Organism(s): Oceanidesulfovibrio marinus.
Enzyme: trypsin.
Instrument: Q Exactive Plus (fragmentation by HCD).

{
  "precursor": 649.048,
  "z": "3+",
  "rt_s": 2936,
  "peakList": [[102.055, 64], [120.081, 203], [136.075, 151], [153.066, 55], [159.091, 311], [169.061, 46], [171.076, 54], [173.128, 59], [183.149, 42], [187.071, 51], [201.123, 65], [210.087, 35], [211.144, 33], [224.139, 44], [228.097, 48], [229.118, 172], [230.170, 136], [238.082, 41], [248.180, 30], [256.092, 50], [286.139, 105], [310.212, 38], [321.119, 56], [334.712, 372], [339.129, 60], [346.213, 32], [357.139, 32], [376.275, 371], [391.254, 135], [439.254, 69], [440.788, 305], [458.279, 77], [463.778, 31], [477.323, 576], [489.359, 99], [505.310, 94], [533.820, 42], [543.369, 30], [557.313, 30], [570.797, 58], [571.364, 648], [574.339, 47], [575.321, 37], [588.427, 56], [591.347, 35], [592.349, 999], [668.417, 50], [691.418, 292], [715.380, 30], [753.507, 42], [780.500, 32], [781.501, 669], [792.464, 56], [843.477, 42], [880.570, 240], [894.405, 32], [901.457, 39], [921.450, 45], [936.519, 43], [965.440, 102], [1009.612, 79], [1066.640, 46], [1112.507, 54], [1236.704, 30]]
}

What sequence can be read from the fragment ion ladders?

For the precursor at m/z 649.048 in charge state 3+, the neutral mass is 1944.122 Da.

The y-ion series, read from the C-terminus, with a start of 19.018 (water plus a proton):
y1 376.275: +357.257 = K(+229.16)
y2 477.323: +101.048 = T
y3 592.349: +115.026 = maybe D
y4 691.418: +99.069 = V
y5 792.464: +101.046 = T
y7 936.519: +144.055 = a gap that could be G + S
What remains between the final y ion and the whole peptide (MH+)? 1008.61 = an unresolved gap

From the N-terminus, the b series, with one proton (1.007) as its origin:
b2 458.279: +457.272 = a gap that could be D + L/I, or E + V, or M + P, after taking off the terminal +229.16
b3 571.364: +113.085 = L/I
b4 668.417: +97.053 = P
b5 781.501: +113.084 = L/I
b6 880.570: +99.069 = V
b7 1009.612: +129.042 = E
b8 1066.640: +57.028 = G

Between the cleavages of b 1066.640 and y 792.464, by the precursor mass: 87.03 = S

From these steps alone: [gap 457.272]LPLVEGSTV[gap 115.026]TK(tmt). Leu and Ile weigh the same, so both are written L.

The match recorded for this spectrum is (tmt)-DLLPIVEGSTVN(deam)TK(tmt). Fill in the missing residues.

(tmt)-DL weighs 457.274, for the gap of 457.272.
N(deam) weighs 115.027, for the gap of 115.026.
Whole peptide: calculated 1944.119 Da, measured 1944.122.

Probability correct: 99%
Fragment annotation:
102.055 → E immonium
169.061 → int(EG-H2O)
173.128 → int(TV-CO)
183.149 → int(LP-CO)
187.071 → int(EG)
201.123 → int(TV)
211.144 → int(LP)
229.118 → int(VE)
230.170 → whole tag
286.139 → int(VEG)
310.212 → int(PIV)
346.213 → y4^2
376.275 → y1
439.254 → int(PIVE)
458.279 → b2
477.323 → y2
543.369 → a3
571.364 → b3
574.339 → y3-H2O
575.321 → y3-NH3
592.349 → y3
668.417 → b4
691.418 → y4
753.507 → a5
781.501 → b5
792.464 → y5
880.570 → b6
936.519 → y7
1009.612 → b7
1066.640 → b8
1236.704 → b10-H2O